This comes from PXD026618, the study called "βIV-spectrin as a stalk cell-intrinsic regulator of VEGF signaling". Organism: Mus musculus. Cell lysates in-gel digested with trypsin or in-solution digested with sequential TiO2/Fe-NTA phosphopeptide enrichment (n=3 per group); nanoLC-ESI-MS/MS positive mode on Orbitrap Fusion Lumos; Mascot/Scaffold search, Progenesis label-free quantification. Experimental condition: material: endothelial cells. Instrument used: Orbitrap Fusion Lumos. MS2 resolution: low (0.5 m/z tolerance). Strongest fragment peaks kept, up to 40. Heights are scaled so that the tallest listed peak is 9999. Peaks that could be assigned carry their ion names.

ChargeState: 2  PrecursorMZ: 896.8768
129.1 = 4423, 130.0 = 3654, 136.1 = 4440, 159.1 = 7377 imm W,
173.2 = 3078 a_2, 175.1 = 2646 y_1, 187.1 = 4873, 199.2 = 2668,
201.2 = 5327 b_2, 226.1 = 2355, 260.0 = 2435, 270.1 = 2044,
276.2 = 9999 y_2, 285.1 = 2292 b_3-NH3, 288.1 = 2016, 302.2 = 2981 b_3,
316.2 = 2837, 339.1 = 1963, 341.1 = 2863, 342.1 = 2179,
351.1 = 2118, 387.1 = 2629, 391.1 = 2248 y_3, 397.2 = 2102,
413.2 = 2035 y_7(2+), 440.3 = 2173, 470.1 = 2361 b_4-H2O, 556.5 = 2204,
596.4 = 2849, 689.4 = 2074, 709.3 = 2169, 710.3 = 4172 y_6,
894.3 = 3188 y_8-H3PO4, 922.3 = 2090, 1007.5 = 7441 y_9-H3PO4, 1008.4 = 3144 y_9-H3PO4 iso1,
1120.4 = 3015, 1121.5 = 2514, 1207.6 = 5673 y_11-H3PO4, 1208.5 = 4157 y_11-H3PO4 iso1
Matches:
#1 AETWSLLS[+79.9663]DSTMDTR (0.95)
Precursor mass error: +0.2 ppm
Precursor neutral mass: 1791.739 Da
Stretches of unproven order: A1-E2, W4-S8, S10-M12